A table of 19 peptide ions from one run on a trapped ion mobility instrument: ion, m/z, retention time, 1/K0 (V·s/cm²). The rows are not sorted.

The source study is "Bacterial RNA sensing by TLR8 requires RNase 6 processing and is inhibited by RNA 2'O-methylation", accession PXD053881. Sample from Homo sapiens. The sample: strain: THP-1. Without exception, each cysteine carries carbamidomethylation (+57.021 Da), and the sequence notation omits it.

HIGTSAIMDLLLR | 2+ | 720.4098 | 82.1 min | 1.022
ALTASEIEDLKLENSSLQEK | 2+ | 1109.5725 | 62.2 min | 1.355
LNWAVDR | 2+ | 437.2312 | 33.5 min | 0.781
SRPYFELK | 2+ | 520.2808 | 26.6 min | 0.880
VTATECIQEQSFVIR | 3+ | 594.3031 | 59.7 min | 0.840
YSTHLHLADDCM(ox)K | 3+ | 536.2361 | 16.0 min | 0.817
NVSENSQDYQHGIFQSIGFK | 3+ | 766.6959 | 67.6 min | 0.899
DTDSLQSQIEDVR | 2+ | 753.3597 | 50.8 min | 0.987
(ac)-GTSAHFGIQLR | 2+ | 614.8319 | 51.4 min | 0.931
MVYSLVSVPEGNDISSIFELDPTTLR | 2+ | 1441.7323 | 92.7 min | 1.408
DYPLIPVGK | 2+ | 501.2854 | 57.4 min | 0.818
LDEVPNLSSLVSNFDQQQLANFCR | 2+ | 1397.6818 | 90.8 min | 1.361
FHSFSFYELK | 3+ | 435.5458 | 60.5 min | 0.722
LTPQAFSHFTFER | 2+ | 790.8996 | 63.0 min | 1.070
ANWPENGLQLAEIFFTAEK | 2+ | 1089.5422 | 94.8 min | 1.220
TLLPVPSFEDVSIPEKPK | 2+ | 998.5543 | 77.5 min | 1.193
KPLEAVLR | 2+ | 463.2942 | 18.3 min | 0.802
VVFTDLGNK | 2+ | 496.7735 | 36.4 min | 0.819
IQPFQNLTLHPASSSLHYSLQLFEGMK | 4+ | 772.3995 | 84.8 min | 0.960